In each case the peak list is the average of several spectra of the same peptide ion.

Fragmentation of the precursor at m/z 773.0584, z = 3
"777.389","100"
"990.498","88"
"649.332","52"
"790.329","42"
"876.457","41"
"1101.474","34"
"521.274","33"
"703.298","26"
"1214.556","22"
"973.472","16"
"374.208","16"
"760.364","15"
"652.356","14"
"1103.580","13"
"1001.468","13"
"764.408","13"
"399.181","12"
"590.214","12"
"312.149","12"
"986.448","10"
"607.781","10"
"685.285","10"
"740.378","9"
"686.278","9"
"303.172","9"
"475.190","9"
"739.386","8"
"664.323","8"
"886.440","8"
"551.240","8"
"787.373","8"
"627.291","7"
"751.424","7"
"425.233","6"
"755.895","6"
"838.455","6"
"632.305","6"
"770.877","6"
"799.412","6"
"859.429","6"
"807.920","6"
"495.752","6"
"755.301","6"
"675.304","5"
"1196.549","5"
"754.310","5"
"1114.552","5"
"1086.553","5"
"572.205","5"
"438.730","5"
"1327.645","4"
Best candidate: ASMGQDLSPVDLINVQQFAQR
P(correct): 99%
Alternative assignments: n/a
Formula: C99H161N29O33S; Calculated monoisotopic mass: 2316.1532 Da; Bond coverage: 14 of 20; Order not shown by the fragments: A1-Q5, P9-V10, Q20-R21
Peak assignments: 777.389 y6, 990.498 y8, 649.332 y5, 790.329 b8, 876.457 y7, 1101.474 b11, 521.274 y4, 703.298 b7, 1214.556 b12, 973.472 y8-NH3, 374.208 y3, 760.364 y6-NH3, 652.356 internal PVDLIN, 1103.580 y9, 764.408 y13++, 399.181 internal SPVD, 590.214 b6, 312.149 internal PVD, 986.448 b10, 685.285 b7-H2O, 686.278 b7-NH3, 303.172 y2, 475.190 b5, 425.233 internal PVDL, 755.895 y13-NH3++, 632.305 y5-NH3, 799.412 y14-NH3++, 859.429 y7-NH3, 807.920 y14++, 495.752 y8++, 675.304 a7, 1196.549 b12-H2O, 1114.552 y20-H2O++, 1086.553 y9-NH3, 572.205 b6-H2O, 438.730 y7++, 1327.645 b13

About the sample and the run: Organism: Zea mays. Acquired with CID fragmentation.